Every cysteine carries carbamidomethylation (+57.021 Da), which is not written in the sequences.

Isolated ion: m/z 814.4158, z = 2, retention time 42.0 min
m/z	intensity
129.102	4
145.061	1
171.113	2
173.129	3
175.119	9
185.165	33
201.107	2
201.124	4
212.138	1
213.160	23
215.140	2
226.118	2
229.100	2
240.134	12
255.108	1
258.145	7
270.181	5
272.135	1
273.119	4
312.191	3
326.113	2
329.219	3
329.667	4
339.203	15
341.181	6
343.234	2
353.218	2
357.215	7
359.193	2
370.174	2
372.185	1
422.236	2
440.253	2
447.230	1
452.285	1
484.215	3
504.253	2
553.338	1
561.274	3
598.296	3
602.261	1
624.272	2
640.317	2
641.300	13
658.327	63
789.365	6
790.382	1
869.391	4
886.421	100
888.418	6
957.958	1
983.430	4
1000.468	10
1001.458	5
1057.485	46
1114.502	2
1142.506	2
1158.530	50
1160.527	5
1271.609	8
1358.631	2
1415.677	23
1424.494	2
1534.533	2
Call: VIGSITGNPMPGGSANR (prob. 0.99)
Modified residues: none
Calculated monoisotopic mass: 1626.8148 Da
Error: +1.4 ppm
Protein match: NAD nucleotidase (nadN, A0AAE6ISJ6)
Residues whose order the peaks leave open: V1-I2, S14-N16
Fragment matches:
129.102	4	unassigned
145.061	1	GS internal
171.113	2	IG internal
173.129	3	SI-CO internal
175.119	9	y1+
185.165	33	a2+
201.107	2	PM-CO internal
201.124	4	SI internal
212.138	1	unassigned
213.160	23	b2+
215.140	2	IT internal
226.118	2	unassigned
229.100	2	PM internal
240.134	12	IGS-H2O internal
255.108	1	TGN-H2O internal
258.145	7	IGS internal
270.181	5	b3+
272.135	1	y2-NH3+
273.119	4	TGN internal
312.191	3	unassigned
326.113	2	unassigned
329.219	3	a4+
329.667	4	unassigned
339.203	15	b4-H2O+
341.181	6	unassigned
343.234	2	unassigned
353.218	2	unassigned
357.215	7	b4+
359.193	2	GSIT internal
370.174	2	TGNP internal
372.185	1	unassigned
422.236	2	unassigned
440.253	2	unassigned
447.230	1	y4+
452.285	1	b5-H2O+
484.215	3	PGGSAN internal
504.253	2	y5+
553.338	1	b6-H2O+
561.274	3	y6+
598.296	3	unassigned
602.261	1	unassigned
624.272	2	unassigned
640.317	2	y7-H2O+
641.300	13	y7-NH3+
658.327	63	y7+
789.365	6	y8+
790.382	1	unassigned
869.391	4	y9-NH3+
886.421	100	y9+
888.418	6	unassigned
957.958	1	unassigned
983.430	4	y10-NH3+
1000.468	10	y10+
1001.458	5	unassigned
1057.485	46	y11+
1114.502	2	unassigned
1142.506	2	unassigned
1158.530	50	y12+
1160.527	5	unassigned
1271.609	8	y13+
1358.631	2	unassigned
1415.677	23	y15+
1424.494	2	unassigned
1534.533	2	unassigned

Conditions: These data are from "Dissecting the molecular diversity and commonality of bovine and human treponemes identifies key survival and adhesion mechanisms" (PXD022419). Recorded for this sample: material: cell pellet. Digest: trypsin. Instrument used: Q Exactive.